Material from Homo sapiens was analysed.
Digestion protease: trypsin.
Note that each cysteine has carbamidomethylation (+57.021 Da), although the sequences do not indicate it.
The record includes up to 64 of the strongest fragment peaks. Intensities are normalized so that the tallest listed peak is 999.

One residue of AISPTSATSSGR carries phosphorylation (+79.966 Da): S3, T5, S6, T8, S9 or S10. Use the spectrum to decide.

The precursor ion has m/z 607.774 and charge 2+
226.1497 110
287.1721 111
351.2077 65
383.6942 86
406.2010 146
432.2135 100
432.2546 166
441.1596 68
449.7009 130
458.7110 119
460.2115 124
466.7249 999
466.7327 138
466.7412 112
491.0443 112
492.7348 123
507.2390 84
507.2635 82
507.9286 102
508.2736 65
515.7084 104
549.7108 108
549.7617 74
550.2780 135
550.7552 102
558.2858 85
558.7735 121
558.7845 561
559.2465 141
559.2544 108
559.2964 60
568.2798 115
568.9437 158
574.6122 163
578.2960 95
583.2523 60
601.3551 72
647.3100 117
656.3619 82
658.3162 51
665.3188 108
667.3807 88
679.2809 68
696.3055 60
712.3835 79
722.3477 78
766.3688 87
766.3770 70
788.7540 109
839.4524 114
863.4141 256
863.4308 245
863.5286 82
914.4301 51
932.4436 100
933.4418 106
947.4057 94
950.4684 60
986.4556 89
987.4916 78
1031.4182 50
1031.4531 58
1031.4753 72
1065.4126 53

Position of the modification: S3. Written out: AIS(ph)PTSATSSGR. Localization to S3 is in line with y9^2 at 432.2135, y8 at 766.3688 and y9 at 863.4141; localization to T5 is not. Modification at S3 explains y9^2 at 432.2135, y7 at 665.3188 and y9 at 863.4141; modification at S6 does not. On the basis of y9^2 at 432.2135, y7 at 665.3188 and y9 at 863.4141, the site that fits is S3, not T8.

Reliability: near certain, 99%
Fragment assignments:
mz,ion
406.20,y4
578.30,y6
665.32,y7
766.37,y8
383.69,y8^2
863.41,y9
432.21,y9^2
515.71,y10^2
647.31,y7-H2O
932.44,y10-H3PO4
466.72,y10-H3PO4^2
351.21,b4-H3PO4
558.78,precursor-H3PO4^2
933.44,y10-H3PO4 iso1